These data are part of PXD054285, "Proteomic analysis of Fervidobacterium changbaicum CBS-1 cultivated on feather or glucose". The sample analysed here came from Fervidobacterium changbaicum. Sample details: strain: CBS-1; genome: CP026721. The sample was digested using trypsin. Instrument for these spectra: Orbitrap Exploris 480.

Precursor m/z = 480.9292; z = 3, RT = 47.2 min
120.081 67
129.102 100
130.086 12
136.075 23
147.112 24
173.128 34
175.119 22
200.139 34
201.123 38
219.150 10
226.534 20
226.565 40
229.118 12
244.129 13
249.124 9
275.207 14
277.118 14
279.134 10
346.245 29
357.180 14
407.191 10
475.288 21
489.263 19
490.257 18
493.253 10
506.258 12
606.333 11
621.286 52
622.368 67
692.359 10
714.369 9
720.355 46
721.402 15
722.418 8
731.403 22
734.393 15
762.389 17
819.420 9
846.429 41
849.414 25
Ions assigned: 147.112 (y_1), 275.207 (y_2), 346.245 (y_3), 475.288 (y_4), 244.129 (b_2), 407.191 (b_3), 506.258 (b_4), 621.286 (b_5), 720.355 (b_6), 819.420 (b_7), 129.102 (y_1-H2O), 130.086 (y_1-NH3), 692.359 (a_6), 200.139 (int. AK), 249.124 (int. FE-CO), 277.118 (int. FE), 120.081 (imm(F)), 136.075 (imm(Y))
Best hit: KDYVDVVFEAKK
Posterior probability: 99%
Theoretical neutral mass: 1439.7660 Da; Matched intensity: 51%; Species: Fervidobacterium changbaicum; Measured neutral mass: 1439.766 Da; Order not fixed by the main ion series: K1-D2